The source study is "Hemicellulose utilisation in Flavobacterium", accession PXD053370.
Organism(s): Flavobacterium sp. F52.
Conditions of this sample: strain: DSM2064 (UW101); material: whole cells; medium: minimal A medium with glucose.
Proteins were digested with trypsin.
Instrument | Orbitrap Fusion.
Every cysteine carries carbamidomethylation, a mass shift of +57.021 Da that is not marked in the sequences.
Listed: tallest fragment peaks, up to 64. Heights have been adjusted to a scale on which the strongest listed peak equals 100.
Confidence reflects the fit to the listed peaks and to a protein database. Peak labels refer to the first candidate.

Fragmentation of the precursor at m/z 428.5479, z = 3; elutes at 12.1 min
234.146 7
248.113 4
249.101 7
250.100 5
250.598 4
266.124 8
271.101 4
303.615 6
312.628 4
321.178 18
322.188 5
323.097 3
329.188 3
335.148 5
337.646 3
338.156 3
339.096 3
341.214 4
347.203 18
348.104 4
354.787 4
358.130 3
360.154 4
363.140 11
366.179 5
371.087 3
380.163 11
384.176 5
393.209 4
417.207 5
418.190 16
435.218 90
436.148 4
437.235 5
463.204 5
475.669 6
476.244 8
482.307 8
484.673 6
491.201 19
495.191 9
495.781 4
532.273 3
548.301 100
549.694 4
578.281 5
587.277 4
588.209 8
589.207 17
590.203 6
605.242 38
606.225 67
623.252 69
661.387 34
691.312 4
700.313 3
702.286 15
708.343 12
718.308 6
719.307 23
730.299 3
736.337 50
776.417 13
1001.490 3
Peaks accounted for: 234.146 y_2, 321.178 y_3, 435.218 y_4, 548.301 y_5, 661.387 y_6, 776.417 y_7, 578.281 y_10++, 266.124 b_2, 380.163 b_3, 623.252 b_5, 736.337 b_6, 417.207 y_4-H2O, 418.190 y_4-NH3, 322.188 y_6-H2O++, 1001.490 y_9-NH3, 248.113 b_2-H2O, 249.101 b_2-NH3, 363.140 b_3-NH3, 491.201 b_4-NH3, 605.242 b_5-H2O, 606.225 b_5-NH3, 303.615 b_5-NH3++, 719.307 b_6-NH3, 360.154 b_6-NH3++, 708.343 a_6, 495.191 int HNQD
Match: QHNQDLINSSK, confident
Modified residues: none
Molecular formula: C52H86N18O20
Calculated mass: 1282.6266 Da
From protein: Chemotaxis protein MotB (motB, A0A1G5FXW6)
Position in protein: 63-73
Stretches of unproven order: S10-K11